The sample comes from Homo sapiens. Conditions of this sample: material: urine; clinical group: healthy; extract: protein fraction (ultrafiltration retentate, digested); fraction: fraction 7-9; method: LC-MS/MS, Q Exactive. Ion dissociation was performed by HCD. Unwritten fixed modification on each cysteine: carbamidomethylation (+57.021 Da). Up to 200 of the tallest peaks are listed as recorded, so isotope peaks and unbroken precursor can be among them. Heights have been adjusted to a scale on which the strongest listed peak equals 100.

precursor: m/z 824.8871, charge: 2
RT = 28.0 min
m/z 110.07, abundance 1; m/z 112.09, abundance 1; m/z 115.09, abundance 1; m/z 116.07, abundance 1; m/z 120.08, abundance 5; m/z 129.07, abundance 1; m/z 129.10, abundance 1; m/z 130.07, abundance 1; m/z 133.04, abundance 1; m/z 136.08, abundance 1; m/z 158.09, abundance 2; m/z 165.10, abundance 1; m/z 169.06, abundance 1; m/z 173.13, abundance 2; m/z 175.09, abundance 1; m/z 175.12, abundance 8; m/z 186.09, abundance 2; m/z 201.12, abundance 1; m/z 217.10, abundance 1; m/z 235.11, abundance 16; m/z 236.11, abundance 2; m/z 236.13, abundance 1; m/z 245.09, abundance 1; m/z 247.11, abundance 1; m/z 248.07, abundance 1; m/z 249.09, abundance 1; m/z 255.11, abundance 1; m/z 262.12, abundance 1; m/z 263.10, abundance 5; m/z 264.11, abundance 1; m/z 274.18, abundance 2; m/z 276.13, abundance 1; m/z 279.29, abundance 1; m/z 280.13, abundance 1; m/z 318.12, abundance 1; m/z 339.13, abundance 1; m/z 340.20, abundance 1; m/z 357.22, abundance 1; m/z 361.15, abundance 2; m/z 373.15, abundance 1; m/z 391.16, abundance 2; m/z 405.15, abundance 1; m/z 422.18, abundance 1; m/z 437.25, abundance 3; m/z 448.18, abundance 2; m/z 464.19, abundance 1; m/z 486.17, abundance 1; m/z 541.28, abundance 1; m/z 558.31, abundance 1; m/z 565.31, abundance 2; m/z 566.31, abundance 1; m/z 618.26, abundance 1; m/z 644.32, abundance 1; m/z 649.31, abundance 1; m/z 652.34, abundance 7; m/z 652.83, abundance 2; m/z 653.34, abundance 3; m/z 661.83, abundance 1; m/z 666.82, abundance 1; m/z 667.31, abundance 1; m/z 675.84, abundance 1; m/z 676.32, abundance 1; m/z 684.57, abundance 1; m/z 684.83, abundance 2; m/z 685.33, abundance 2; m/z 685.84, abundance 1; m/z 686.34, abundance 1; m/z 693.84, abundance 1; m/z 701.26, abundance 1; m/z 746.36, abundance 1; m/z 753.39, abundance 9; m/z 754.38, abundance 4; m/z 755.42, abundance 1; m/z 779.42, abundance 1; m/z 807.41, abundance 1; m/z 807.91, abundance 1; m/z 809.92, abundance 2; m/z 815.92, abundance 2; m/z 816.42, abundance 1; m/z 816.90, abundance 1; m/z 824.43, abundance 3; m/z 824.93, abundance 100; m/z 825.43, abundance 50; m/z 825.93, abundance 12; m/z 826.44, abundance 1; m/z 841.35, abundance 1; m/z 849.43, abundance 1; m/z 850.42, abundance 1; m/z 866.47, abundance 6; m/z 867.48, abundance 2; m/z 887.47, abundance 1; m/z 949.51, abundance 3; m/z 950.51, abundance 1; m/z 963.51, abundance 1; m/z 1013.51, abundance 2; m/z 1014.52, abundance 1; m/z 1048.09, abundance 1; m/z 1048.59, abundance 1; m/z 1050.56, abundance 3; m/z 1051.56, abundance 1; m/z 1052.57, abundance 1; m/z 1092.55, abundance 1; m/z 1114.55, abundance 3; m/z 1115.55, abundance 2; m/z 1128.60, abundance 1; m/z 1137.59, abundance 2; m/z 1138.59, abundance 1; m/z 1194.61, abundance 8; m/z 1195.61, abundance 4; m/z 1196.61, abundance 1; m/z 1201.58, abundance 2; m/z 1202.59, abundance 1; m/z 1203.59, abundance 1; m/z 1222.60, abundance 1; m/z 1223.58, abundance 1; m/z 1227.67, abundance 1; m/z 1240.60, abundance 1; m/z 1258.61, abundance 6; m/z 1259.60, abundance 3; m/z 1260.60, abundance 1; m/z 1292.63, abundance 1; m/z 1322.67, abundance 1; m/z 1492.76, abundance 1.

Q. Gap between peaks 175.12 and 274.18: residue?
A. Here the gap is 99.06, a match for valine (V) with its residue mass of 99.07.

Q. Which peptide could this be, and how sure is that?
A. DFQGSTM[Oxidation]LTSQYVR
Confidence in the match: very high

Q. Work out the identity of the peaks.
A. 175.12 is y1 +R, 274.18 is y2 +V, 437.25 is y3 +Y, 565.31 is y4 +Q, 652.34 is y5 +S, 753.39 is y6 +T, 866.47 is y7 +L, 1013.51 is y8 +M[Oxidation], 1114.55 is y9 +T, 1201.58 is y10 +S, 1258.61 is y11 +G, 693.84 is y12 2+ +Q, 263.10 is b2 +DF, 391.16 is b3 +Q, 448.18 is b4 +G, 158.09 is y1-NH3, 949.51 is y8-CH4SO, 1050.56 is y9-CH4SO, 1137.59 is y10-CH4SO, 1194.61 is y11-CH4SO, 1240.60 is y11-H2O, 1322.67 is y12-CH4SO, 684.83 is y12-H2O 2+, 245.09 is b2-H2O, 373.15 is b3-H2O, 235.11 is a2, 186.09 is internal QG, 249.09 is internal TM[Oxidation], 276.13 is internal FQ, 112.09 is immonium R-NH3, 120.08 is immonium F, 136.08 is immonium Y, 236.11 is a2 M+1, 264.11 is b2 M+1, 653.34 is y5 M+1, 685.33 is y12-H2O 2+ M+1, 685.84 is y12-H2O 2+ M+2, 754.38 is y6 M+1, 867.48 is y7 M+1, 950.51 is y8-CH4SO M+1, 1014.52 is y8 M+1, 1051.56 is y9-CH4SO M+1, 1052.57 is y9-CH4SO M+2, 1115.55 is y9 M+1, 1138.59 is y10-CH4SO M+1, 1195.61 is y11-CH4SO M+1, 1196.61 is y11-CH4SO M+2, 1202.59 is y10 M+1, 1203.59 is y10 M+2, 1259.60 is y11 M+1, 1260.60 is y11 M+2